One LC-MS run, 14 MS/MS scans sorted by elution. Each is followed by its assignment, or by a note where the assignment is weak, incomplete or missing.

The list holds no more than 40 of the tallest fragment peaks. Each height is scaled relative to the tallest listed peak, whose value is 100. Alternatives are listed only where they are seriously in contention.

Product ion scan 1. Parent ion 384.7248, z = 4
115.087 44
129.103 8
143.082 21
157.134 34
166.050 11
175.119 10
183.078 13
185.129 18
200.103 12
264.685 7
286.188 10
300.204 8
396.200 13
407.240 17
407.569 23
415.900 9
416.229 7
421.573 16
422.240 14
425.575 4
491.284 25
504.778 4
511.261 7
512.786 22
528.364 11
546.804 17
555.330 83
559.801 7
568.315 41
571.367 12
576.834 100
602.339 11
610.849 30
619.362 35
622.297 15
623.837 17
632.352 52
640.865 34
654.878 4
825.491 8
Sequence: none found

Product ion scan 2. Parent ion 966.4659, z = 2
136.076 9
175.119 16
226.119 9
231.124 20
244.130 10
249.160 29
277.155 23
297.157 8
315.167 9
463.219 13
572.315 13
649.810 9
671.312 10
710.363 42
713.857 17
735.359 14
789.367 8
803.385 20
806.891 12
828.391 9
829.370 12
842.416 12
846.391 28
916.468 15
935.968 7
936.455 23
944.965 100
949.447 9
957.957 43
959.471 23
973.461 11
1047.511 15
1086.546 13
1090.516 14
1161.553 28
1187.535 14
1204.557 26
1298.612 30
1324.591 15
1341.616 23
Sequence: YIADKHNMLGGC[Carbamidomethyl]PK[Carbamyl]ER (good)
Theoretical neutral mass: 1930.9142 Da
Explained intensity: 58%
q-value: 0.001
Protein: Glutathione S-transferase class-mu 26 kDa isozyme (P08515)
Residues: 74-89
Order not fixed by the main ion series: Y1-I2, A3-D4, G11-C12, P13-E15
Identified fragments: 175.119 = y1 | 572.315 = y4 | 789.367 = y6 | 846.391 = y7 | 959.471 = y8 | 1090.516 = y9 | 1204.557 = y10 | 1341.616 = y11 | 671.312 = y11^2+ | 735.359 = y12^2+ | 828.391 = y14^2+ | 277.155 = b2 | 463.219 = b4 | 842.416 = b7 | 973.461 = b8 | 1086.546 = b9 | 829.370 = y7-NH3 | 1187.535 = y10-NH3 | 1324.591 = y11-NH3 | 710.363 = b6-H2O | 249.160 = a2 | 957.957 = p-NH3^2+ | 244.130 = internal DK | 315.167 = internal ADK | 136.076 = Y immonium

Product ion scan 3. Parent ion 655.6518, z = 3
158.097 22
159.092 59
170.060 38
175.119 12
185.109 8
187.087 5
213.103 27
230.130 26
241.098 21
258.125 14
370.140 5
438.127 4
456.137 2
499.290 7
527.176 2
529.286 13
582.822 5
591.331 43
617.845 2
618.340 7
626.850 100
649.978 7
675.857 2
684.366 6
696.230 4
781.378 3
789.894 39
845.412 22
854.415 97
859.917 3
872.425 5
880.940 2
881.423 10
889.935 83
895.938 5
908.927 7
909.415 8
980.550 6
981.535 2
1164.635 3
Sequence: WAED[Dehydrated]GGDAPSPSKRPWAR (fair)
Identified fragments: 175.119 = y1 | 529.286 = y4 | 499.290 = y8^2+ | 591.331 = y10^2+ | 626.850 = y11^2+ | 684.366 = y12^2+ | 789.894 = y15^2+ | 854.415 = y16^2+ | 889.935 = y17^2+ | 258.125 = b2 | 980.550 = y8-NH3 | 1164.635 = y10-NH3 | 582.822 = y10-NH3^2+ | 617.845 = y11-H2O^2+ | 618.340 = y11-NH3^2+ | 675.857 = y12-NH3^2+ | 781.378 = y15-NH3^2+ | 845.412 = y16-H2O^2+ | 881.423 = y17-NH3^2+ | 230.130 = a2 | 649.978 = p-NH3^3+ | 159.092 = W immonium

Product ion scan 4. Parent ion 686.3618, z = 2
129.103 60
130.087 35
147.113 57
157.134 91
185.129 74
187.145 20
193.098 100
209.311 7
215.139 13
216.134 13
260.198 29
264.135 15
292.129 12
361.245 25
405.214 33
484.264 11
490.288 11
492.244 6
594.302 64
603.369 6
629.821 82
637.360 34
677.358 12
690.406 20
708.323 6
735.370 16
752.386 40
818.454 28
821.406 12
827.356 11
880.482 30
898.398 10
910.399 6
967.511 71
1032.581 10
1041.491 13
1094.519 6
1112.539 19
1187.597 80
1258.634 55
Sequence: no peptide assigned

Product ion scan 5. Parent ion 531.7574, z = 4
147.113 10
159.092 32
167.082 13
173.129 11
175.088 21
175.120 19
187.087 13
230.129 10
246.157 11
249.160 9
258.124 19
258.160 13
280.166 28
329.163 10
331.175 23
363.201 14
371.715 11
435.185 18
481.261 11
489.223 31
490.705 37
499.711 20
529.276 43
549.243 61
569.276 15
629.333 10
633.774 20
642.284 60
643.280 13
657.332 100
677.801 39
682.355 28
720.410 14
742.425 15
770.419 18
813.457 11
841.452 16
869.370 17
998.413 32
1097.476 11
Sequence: SIRGDQIAWVEGH[Carbamidomethyl]EPGC[Carbamidomethyl]R (tentative) / SIRGDQIAWVEGHE[Carbamidomethyl]PGC[Carbamidomethyl]R (speculative)
Same sequence; the site is what is uncertain.
Identified fragments (best match): 175.120 = y1 | 489.223 = y4 | 869.370 = y7 | 435.185 = y7^2+ | 998.413 = y8 | 499.711 = y8^2+ | 1097.476 = y9 | 549.243 = y9^2+ | 642.284 = y10^2+ | 677.801 = y11^2+ | 529.276 = b5 | 657.332 = b6 | 329.163 = b6^2+ | 770.419 = b7 | 841.452 = b8 | 490.705 = y8-H2O^2+ | 633.774 = y10-NH3^2+ | 173.129 = a2 | 629.333 = a6 | 742.425 = a7 | 813.457 = a8 | 230.129 = internal AW-CO | 258.124 = internal AW | 159.092 = W immonium

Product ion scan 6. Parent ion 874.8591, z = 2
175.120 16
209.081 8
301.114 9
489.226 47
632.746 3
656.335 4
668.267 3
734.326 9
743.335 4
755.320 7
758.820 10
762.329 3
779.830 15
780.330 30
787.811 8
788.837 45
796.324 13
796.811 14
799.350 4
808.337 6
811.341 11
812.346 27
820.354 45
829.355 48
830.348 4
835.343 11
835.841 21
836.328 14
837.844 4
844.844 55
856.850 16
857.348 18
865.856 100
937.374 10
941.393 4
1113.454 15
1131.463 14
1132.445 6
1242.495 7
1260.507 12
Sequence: no reliable match

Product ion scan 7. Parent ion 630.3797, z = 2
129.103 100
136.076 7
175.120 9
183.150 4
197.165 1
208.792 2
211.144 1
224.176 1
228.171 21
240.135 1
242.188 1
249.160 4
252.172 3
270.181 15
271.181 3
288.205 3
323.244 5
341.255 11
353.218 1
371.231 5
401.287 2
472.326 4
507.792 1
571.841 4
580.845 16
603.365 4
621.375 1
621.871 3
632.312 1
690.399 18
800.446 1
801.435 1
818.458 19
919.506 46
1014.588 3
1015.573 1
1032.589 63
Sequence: VKLTQSMAIIR (firm)
Theoretical neutral mass: 1258.7431 Da
Explained intensity: 62%
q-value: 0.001
Protein: Glutathione S-transferase class-mu 26 kDa isozyme (P08515)
Residues: 63-73
Order not fixed by the main ion series: none
Identified fragments: 175.120 = y1 | 288.205 = y2 | 401.287 = y3 | 472.326 = y4 | 603.365 = y5 | 690.399 = y6 | 818.458 = y7 | 919.506 = y8 | 1032.589 = y9 | 580.845 = y10^2+ | 228.171 = b2 | 341.255 = b3 | 271.181 = y2-NH3 | 800.446 = y7-H2O | 801.435 = y7-NH3 | 1014.588 = y9-H2O | 1015.573 = y9-NH3 | 507.792 = y9-H2O^2+ | 571.841 = y10-H2O^2+ | 211.144 = b2-NH3 | 323.244 = b3-H2O | 621.375 = p-H2O^2+ | 621.871 = p-NH3^2+ | 242.188 = internal KL

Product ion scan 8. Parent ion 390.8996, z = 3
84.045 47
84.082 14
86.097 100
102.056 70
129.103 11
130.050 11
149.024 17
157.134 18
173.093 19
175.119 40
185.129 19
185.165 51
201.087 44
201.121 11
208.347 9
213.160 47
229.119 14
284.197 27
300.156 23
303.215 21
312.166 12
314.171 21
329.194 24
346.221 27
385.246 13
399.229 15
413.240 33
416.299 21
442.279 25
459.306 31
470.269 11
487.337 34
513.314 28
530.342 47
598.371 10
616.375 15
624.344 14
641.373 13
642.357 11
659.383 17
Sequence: VLAEVEALK[Carbamyl]R (good)
Theoretical neutral mass: 1169.6768 Da
Explained intensity: 78%
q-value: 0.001
Protein: Prolyl hydroxylase EGLN2 (EGLN2, Q96KS0)
Residues: 206-215
Order not fixed by the main ion series: V1-L2
Identified fragments: 175.119 = y1 | 346.221 = y2 | 459.306 = y3 | 530.342 = y4 | 659.383 = y5 | 213.160 = b2 | 284.197 = b3 | 413.240 = b4 | 329.194 = y2-NH3 | 442.279 = y3-NH3 | 513.314 = y4-NH3 | 641.373 = y5-H2O | 642.357 = y5-NH3 | 185.165 = a2 | 385.246 = a4 | 157.134 = internal LA-CO | 173.093 = internal AE-CO | 185.129 = internal LA | 201.087 = internal AE | 229.119 = internal EV | 300.156 = internal AEV | 314.171 = internal LAE | 84.045 = E-H2O immonium | 86.097 = L/I immonium | 102.056 = E immonium

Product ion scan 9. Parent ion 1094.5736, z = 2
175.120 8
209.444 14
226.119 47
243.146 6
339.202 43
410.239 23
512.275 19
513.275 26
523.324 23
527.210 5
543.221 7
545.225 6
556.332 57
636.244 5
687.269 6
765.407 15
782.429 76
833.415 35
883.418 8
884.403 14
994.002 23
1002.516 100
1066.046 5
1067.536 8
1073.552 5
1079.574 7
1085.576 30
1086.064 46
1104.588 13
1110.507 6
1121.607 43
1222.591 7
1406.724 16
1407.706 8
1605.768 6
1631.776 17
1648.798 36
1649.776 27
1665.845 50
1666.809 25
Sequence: ALPQLPGSSSEPLEPEPGRAR (good)
Theoretical neutral mass: 2187.1284 Da
Explained intensity: 71%
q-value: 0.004
Protein: Prolyl hydroxylase EGLN2 (EGLN2, Q96KS0)
Residues: 13-33
Order not fixed by the main ion series: A1-L2, P3-Q4, P6-E11, P12-E14, P15-E16, P17-A20
Identified fragments: 175.120 = y1 | 556.332 = y5 | 782.429 = y7 | 1121.607 = y10 | 833.415 = y16^2+ | 1002.516 = y19^2+ | 410.239 = b4 | 523.324 = b5 | 1067.536 = b11 | 1406.724 = b14 | 765.407 = y7-NH3 | 1104.588 = y10-NH3 | 1407.706 = y13-NH3 | 1648.798 = y16-NH3 | 994.002 = y19-NH3^2+ | 1085.576 = p-H2O^2+ | 1086.064 = p-NH3^2+ | 226.119 = internal PQ | 339.202 = internal LPQ | 545.225 = internal PGSSSE

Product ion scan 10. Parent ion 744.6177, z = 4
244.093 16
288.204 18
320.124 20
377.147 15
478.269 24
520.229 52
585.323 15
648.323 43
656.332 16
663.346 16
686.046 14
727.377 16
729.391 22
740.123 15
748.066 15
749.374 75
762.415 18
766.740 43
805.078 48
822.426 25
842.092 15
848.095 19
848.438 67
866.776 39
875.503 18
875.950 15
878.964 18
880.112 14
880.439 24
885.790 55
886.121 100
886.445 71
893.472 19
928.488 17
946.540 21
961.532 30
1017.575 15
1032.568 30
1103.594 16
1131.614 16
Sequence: DGFGGQDGGELRPLQSEGAAALVTKGC[Carbamidomethyl]QR via the M+1 peak (good)
Theoretical neutral mass: 2973.4363 Da
Explained intensity: 60%
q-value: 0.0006
Protein: Prolyl hydroxylase EGLN2 (EGLN2, Q96KS0)
Residues: 78-106
Order not fixed by the main ion series: D1-F3, G5-Q6, G8-R12, P13-A19, G26-R29
Identified fragments: 520.229 = y4 | 648.323 = y5 | 749.374 = y6 | 848.438 = y7 | 961.532 = y8 | 1032.568 = y9 | 1103.594 = y10 | 893.472 = y17^2+ | 766.740 = y22^3+ | 805.078 = y23^3+ | 866.776 = y25^3+ | 885.790 = y26^3+ | 320.124 = b3 | 377.147 = b4 | 740.123 = p-NH3^4+ | 244.093 = internal QD | 886.121 = y26^3+ M+1

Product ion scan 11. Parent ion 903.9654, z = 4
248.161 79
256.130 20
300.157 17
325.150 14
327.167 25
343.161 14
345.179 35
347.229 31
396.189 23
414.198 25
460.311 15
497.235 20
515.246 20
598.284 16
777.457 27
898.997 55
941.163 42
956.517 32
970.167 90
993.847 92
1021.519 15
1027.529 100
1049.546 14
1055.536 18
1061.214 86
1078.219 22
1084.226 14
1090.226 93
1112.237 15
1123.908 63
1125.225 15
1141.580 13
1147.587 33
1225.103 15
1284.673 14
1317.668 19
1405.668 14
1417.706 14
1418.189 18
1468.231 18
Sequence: unidentified

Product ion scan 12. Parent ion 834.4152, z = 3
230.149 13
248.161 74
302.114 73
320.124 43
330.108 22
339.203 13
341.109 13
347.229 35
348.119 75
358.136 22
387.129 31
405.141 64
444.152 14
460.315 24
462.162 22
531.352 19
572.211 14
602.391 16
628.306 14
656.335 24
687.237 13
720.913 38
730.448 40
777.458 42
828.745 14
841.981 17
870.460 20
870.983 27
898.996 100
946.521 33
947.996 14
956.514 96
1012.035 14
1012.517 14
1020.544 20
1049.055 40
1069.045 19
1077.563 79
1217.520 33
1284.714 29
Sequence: [Formyl]-DGFGGQDGGELRPLQSEGAAALVTK (good)
Theoretical neutral mass: 2500.2194 Da
Explained intensity: 86%
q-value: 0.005
Protein: Prolyl hydroxylase EGLN2 (EGLN2, Q96KS0)
Residues: 78-102
Order not fixed by the main ion series: D1-F3, P13-Q15, S16-E17, G18-A19, T24-K25
Identified fragments: 248.161 = y2 | 347.229 = y3 | 460.315 = y4 | 531.352 = y5 | 602.391 = y6 | 730.448 = y8 | 946.521 = y10 | 1284.714 = y13 | 720.913 = y14^2+ | 777.458 = y15^2+ | 841.981 = y16^2+ | 898.996 = y18^2+ | 956.514 = y19^2+ | 1020.544 = y20^2+ | 1049.055 = y21^2+ | 1077.563 = y22^2+ | 348.119 = b3 | 405.141 = b4 | 462.162 = b5 | 1217.520 = b12 | 230.149 = y2-H2O | 947.996 = y19-NH3^2+ | 1012.035 = y20-NH3^2+ | 1069.045 = y22-NH3^2+ | 330.108 = b3-H2O | 387.129 = b4-H2O | 444.152 = b5-H2O | 572.211 = b6-H2O | 687.237 = b7-H2O | 320.124 = a3 | 828.745 = p-NH3^3+ | 339.203 = internal PLQ | 358.136 = internal GGQD

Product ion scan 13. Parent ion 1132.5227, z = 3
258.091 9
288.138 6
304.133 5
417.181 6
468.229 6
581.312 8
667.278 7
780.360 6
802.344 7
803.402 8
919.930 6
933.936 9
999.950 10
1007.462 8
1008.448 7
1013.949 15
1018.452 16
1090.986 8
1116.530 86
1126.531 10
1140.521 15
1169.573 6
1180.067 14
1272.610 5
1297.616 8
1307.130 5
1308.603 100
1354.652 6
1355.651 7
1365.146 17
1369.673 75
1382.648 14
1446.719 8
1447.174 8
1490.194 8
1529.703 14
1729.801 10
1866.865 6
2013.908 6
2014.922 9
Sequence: none found

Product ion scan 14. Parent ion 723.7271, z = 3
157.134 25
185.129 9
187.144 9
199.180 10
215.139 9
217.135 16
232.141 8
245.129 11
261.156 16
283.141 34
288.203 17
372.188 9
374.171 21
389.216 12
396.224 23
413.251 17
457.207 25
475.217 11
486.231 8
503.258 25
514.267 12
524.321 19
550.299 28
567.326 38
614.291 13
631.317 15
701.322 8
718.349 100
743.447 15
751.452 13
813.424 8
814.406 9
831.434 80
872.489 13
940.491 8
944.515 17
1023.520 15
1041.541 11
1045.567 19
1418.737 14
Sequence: ALPGQLK[Carbamyl]PFETLLSQNQGGK (good)
Theoretical neutral mass: 2168.1590 Da
Explained intensity: 77%
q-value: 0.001
Protein: Glutathione S-transferase P (GSTP1, P09211)
Residues: 122-141
Order not fixed by the main ion series: A1-L2, P3-K7, P8-E10, G18-K20
Identified fragments: 261.156 = y3 | 389.216 = y4 | 503.258 = y5 | 631.317 = y6 | 718.349 = y7 | 831.434 = y8 | 944.515 = y9 | 1045.567 = y10 | 1418.737 = y13 | 185.129 = b2 | 751.452 = b7 | 372.188 = y4-NH3 | 486.231 = y5-NH3 | 614.291 = y6-NH3 | 701.322 = y7-NH3 | 813.424 = y8-H2O | 814.406 = y8-NH3 | 157.134 = a2 | 187.144 = internal TL-CO | 215.139 = internal TL | 217.135 = internal PF-CO | 245.129 = internal PF | 283.141 = internal PGQ | 374.171 = internal PFE | 396.224 = internal LPGQ | 413.251 = internal QLK[Carbamyl] | 475.217 = internal PFET | 567.326 = internal PGQLK[Carbamyl]

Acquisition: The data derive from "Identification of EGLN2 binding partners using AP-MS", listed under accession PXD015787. The sample originates from Homo sapiens. Sample details: material: cell lysate GST pull-down; extract: GST affinity purification, tryptic peptides. The digesting enzyme was trypsin. Peptides were fragmented with HCD and the spectra were recorded on Q Exactive.